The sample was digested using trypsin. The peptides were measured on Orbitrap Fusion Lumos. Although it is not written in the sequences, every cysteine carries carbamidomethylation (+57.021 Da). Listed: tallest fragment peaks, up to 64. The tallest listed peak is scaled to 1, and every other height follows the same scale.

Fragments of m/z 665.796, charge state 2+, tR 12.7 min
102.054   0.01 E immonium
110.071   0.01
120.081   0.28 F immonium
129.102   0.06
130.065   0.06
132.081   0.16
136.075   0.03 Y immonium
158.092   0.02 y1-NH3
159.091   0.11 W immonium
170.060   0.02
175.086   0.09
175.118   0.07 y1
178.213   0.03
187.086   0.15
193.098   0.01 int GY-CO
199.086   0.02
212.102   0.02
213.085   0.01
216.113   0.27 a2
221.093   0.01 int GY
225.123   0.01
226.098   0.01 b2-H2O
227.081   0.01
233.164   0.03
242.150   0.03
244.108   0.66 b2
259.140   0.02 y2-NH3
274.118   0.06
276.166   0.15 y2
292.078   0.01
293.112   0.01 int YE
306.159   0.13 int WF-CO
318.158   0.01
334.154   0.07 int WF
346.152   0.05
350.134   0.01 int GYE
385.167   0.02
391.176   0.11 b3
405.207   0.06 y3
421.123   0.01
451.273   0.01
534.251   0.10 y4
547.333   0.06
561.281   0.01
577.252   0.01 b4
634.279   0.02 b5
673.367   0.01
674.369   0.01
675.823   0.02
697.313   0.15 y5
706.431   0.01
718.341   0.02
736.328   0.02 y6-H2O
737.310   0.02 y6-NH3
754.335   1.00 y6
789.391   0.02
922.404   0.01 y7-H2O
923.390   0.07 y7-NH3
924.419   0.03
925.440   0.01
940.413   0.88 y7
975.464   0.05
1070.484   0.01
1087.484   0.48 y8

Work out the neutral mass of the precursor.
1329.577 Da, found by subtracting 1.00728 from the m/z and multiplying the difference by 2.

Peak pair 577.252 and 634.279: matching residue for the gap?
The residue matching the gap of 57.027 is glycine (G), residue mass 57.021.

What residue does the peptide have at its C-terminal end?
That is arginine (R).

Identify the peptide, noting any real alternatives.
GWFWGYEETR - very strong

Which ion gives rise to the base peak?
The annotation at m/z 754.335 is y6, which stands for the last 6 residues (GYEETR), charge 1+.